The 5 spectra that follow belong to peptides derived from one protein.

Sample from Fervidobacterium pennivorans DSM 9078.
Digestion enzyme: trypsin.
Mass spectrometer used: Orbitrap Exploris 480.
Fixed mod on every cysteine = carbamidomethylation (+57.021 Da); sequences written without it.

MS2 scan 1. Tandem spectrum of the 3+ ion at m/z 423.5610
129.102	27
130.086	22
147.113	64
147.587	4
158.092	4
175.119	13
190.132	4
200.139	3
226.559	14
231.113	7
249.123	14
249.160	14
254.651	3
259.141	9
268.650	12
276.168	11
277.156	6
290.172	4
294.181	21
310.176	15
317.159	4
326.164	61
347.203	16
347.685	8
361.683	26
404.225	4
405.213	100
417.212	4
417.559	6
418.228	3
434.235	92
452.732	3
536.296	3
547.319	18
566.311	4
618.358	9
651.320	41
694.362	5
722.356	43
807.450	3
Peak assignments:
y1: 175.119
y2: 276.168
y3: 347.203
y4: 434.235
y5: 547.319
y6: 618.358
y10²⁺: 566.311
b2²⁺: 147.587
b4: 536.296
b4²⁺: 268.650
b5: 651.320
b5²⁺: 326.164
b6: 722.356
b6²⁺: 361.683
b7²⁺: 418.228
y1-NH3: 158.092
y2-NH3: 259.141
y4-NH3: 417.212
b5-H2O²⁺: 317.159
b8-H2O²⁺: 452.732
a6: 694.362
parent-H2O³⁺: 417.559
Match: HRIEDALSATR
Conf.: 0.99

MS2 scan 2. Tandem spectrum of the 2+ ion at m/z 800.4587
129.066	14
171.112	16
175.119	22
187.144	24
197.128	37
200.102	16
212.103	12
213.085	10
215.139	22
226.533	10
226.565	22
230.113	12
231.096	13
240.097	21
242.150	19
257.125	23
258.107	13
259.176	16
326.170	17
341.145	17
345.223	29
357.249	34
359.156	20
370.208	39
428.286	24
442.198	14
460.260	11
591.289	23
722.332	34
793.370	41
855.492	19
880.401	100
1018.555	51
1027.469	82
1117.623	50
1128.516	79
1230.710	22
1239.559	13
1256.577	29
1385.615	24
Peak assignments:
y3: 357.249
y4: 428.286
y8: 855.492
y9: 1018.555
y10: 1117.623
y11: 1230.710
b2: 171.112
b3: 242.150
b4: 370.208
internal GAQ: 257.125
Match: LGAQIVYNALEAPIK
Conf.: 0.99
Probable second peptide in the scan: ITEQTFSAMMDAVR (2+), giving y1 175.119, b2 215.139, y3 345.223, y5 591.289, y6 722.332, y7 793.370, y8 880.401, y9 1027.469, y10 1128.516, y11 1256.577, y12 1385.615

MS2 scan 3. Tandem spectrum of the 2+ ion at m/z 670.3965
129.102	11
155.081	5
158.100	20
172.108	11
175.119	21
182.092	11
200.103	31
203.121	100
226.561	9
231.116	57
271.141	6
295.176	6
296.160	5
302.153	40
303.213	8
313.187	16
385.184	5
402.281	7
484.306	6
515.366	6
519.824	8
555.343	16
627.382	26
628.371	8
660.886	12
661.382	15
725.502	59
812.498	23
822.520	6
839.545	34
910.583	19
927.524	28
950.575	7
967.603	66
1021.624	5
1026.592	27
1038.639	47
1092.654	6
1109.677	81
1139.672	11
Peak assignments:
y1: 175.119
y2: 303.213
y3: 402.281
y4: 515.366
y6: 725.502
y7: 839.545
y8: 910.583
y9: 967.603
y9²⁺: 484.306
y10: 1038.639
y10²⁺: 519.824
y11: 1109.677
y11²⁺: 555.343
b2: 231.116
b3: 302.153
y7-NH3: 822.520
y9-NH3: 950.575
y11-NH3: 1092.654
a2: 203.121
internal AAG: 200.103
internal AAGA: 271.141
Match: MVAAGANPILVKR
Conf.: 0.99

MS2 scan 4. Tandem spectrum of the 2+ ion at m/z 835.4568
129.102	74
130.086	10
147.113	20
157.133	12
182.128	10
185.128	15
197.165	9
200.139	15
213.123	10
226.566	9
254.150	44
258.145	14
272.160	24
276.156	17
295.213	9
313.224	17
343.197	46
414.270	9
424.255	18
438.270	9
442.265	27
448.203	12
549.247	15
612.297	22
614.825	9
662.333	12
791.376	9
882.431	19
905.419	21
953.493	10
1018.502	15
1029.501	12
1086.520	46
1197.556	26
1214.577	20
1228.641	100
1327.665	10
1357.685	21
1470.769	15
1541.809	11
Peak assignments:
y1: 147.113
y2: 276.156
y4: 448.203
y5: 549.247
y6: 662.333
y7: 791.376
y8: 905.419
y9: 1018.502
y11: 1228.641
y11²⁺: 614.825
y12: 1357.685
y13: 1470.769
y14: 1541.809
b2: 200.139
b3: 313.224
b4: 442.265
y1-H2O: 129.102
y1-NH3: 130.086
y2-H2O: 258.145
b2-H2O: 182.128
b3-H2O: 295.213
b4-H2O: 424.255
a4: 414.270
internal AI-CO: 157.133
internal AI: 185.128
internal LTG-H2O: 254.150
internal LTG: 272.160
internal PLLN: 438.270
Match: KAIEPLLNELTGDEK
Conf.: 0.99

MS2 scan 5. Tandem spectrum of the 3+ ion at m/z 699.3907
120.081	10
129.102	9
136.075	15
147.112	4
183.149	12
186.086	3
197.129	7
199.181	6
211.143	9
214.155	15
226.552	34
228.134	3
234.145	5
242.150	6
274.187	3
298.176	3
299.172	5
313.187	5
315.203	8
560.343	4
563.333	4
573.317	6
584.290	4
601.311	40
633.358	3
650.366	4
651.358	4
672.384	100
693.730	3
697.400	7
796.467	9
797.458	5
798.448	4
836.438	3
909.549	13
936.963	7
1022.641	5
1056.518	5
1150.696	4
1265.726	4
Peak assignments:
y1: 147.112
y2: 234.145
y5: 560.343
y6: 697.400
y7: 796.467
y8: 909.549
y9: 1022.641
y11: 1150.696
y12: 1265.726
y12²⁺: 633.358
b2: 242.150
b3: 313.187
y1-H2O: 129.102
b7-H2O: 650.366
b11-H2O: 1056.518
a2: 214.155
internal ALN: 299.172
imm(Y): 136.075
Match: QIALNAGYDGAIIVHNVLSK
Conf.: 0.99

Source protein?
Chaperonin GroEL (groEL, H9U9J6).

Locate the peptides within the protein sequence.
MVAAGANPILVKR (105-117), HRIEDALSATR (392-402), KAIEPLLNELTGDEK (422-436), LGAQIVYNALEAPIK (437-451), QIALNAGYDGAIIVHNVLSK (452-471).

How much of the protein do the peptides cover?
14% of the protein: 74 of 538 residues.